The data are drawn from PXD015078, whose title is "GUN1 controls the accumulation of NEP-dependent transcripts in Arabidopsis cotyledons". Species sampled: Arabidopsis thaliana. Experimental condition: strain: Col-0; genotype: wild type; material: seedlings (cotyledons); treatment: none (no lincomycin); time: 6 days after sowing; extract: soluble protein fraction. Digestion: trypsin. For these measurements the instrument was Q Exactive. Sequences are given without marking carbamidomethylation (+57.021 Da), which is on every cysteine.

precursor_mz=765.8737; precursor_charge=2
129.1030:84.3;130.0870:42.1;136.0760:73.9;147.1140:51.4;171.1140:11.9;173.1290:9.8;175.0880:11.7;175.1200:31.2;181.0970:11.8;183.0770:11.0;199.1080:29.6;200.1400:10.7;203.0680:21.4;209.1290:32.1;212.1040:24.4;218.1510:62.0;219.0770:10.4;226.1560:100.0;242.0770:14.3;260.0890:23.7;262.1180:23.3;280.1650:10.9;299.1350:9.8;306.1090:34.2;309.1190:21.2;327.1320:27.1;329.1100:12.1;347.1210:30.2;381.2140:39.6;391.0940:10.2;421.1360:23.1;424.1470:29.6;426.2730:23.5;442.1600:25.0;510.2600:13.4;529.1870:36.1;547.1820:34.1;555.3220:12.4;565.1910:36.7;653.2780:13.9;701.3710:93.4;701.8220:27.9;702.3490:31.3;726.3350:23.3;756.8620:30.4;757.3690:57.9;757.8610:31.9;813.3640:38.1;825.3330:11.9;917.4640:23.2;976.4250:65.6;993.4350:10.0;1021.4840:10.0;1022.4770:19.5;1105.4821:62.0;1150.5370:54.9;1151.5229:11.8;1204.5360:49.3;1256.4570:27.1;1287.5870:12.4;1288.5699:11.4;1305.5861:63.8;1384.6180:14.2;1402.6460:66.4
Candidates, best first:
* KPTVEYSSEEYAK: very high
Modifications: none | Molecular formula: C68H103N15O25 | Theoretical neutral mass: 1529.7250 Da | Explained intensity: 60% | Bonds covered: 11 of 12 | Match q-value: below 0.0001 | From protein: Tropinone reductase homolog At5g06060 (At5g06060, Q9LHT0) | Protein positions: 103-115 | Organism: Arabidopsis thaliana | Observed mass: 1529.733 Da | Stretches of unproven order: S8-E9
Annotated peaks:
129.1030 → y1-H2O
130.0870 → y1-NH3
136.0760 → immonium Y
147.1140 → y1
171.1140 → int PT-CO
181.0970 → int PT-H2O
199.1080 → int PT
200.1400 → y2-H2O
209.1290 → b2-NH3
218.1510 → y2
226.1560 → b2
381.2140 → y3
426.2730 → b4
510.2600 → y4
555.3220 → b5
701.8220 → y12^2
726.3350 → y6
756.8620 → parent-H2O^2
757.3690 → parent-NH3^2
813.3640 → y7
976.4250 → y8
1021.4840 → b9
1105.4821 → y9
1150.5370 → b10
1204.5360 → y10
1287.5870 → y11-H2O
1288.5699 → y11-NH3
1305.5861 → y11
1384.6180 → b12
1402.6460 → y12